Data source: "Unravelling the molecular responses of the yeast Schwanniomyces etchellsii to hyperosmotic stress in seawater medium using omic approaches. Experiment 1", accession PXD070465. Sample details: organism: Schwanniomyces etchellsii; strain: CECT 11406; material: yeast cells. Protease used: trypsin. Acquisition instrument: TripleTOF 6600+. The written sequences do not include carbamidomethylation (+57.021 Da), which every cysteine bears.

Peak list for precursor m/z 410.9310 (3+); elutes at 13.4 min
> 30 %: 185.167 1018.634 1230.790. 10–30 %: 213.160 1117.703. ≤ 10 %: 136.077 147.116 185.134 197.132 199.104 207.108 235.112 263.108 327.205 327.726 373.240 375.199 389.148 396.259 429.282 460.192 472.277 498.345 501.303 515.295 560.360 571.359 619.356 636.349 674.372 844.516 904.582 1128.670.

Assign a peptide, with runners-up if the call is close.
* LVNLHRPLLR [very high]

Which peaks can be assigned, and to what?
| m/z | ion |
|---|---|
| 1018.634 | y8 |
| 1230.790 | prec |
| 185.167 | a2 |
| 1117.703 | y9 |
| 213.160 | b2 |
| 904.582 | y7 |
| 498.345 | y4 |
| 396.259 | y6++ |
| 327.205 | b3 |
| 327.726 | y5++ |
| 373.240 | y9+++ |
| 501.303 | y8-NH3++ |